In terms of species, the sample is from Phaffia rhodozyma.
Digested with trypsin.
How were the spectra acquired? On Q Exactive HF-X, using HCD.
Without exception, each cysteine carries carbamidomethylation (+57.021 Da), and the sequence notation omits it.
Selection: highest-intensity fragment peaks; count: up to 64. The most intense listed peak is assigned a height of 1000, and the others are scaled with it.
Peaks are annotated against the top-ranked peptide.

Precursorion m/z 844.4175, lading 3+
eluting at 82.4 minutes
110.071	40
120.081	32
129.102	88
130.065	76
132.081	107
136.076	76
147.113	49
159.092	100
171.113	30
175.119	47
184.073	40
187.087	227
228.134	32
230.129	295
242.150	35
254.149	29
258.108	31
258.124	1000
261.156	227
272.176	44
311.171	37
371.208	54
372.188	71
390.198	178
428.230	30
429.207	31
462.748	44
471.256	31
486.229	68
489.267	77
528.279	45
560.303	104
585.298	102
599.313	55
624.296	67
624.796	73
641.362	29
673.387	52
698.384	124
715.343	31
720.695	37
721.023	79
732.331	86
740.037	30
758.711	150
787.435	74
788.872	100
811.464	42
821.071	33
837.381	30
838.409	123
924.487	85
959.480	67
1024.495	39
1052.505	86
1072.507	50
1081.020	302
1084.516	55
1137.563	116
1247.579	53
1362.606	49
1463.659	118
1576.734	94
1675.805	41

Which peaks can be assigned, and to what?
y(1) 147.113, y(3) 261.156, y(4) 390.198, y(5) 489.267, y(6) 560.303, y(7) 673.387, y(8) 787.435, y(9) 924.487, y(9)++ 462.748, y(10) 1084.516, y(11) 1247.579, y(11)++ 624.296, y(12) 1362.606, y(13) 1463.659, y(13)++ 732.331, y(14) 1576.734, y(14)++ 788.872, y(15) 1675.805, y(15)++ 838.409, y(16)++ 959.480, y(18)++ 1052.505, y(19)++ 1081.020, y(20)++ 1137.563, y(20)+++ 758.711, b(2) 258.124, b(3) 371.208, b(4) 428.230, y(1)-H2O 129.102, y(4)-H2O 372.188, y(4)-NH3++ 187.087, y(5)-H2O 471.256, y(19)-NH3++ 1072.507, a(2) 230.129, int LG 171.113, int NL 228.134, int GEK(gg) 429.207, int GGEK(gg) 486.229, int GEK(gg)V 528.279, imm. H 110.071, imm. Y 136.076, imm. W 159.092, y(11)++ isotope 624.796

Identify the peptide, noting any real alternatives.
* AWLGGEK(gg)VITDYCHNLAVEGGK (prob. 0.99)